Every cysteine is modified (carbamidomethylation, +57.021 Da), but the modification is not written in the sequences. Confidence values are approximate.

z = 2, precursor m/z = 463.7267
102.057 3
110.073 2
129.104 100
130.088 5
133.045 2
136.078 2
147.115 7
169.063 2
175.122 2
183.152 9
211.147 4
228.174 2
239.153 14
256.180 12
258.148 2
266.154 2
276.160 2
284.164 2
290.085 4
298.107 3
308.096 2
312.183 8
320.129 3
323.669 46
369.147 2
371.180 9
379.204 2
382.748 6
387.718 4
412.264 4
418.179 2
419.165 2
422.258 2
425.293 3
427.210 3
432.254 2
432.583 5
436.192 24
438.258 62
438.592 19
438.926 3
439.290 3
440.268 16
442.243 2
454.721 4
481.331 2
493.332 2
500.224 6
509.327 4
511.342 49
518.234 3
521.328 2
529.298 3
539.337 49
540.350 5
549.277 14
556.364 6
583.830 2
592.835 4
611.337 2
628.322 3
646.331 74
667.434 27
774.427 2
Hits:
1. EGEALDHR (very low, 35%)
Ion assignments: 312.183 [y2], 454.721 [prec-H2O 2+], 427.210 [y3], 298.107 [b3-H2O], 102.057 [a1], 611.337 [y5], 175.122 [y1], 369.147 [b4-H2O], 169.063 [b2-H2O], 110.073 [imm H]

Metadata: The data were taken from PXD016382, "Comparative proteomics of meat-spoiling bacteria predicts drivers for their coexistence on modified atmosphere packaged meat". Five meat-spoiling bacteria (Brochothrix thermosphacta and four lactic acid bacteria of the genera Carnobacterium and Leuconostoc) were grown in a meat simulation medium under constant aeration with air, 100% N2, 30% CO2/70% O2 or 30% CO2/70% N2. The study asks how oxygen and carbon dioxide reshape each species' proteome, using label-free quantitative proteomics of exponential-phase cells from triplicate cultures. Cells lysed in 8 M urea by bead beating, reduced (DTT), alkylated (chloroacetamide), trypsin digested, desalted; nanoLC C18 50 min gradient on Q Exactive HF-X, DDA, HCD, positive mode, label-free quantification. The sample: material: bacterial cells; medium: meat simulation medium; time: exponential growth phase. The proteins had been digested by trypsin. Spectra were acquired by HCD fragmentation; the instrument was Q Exactive HF-X.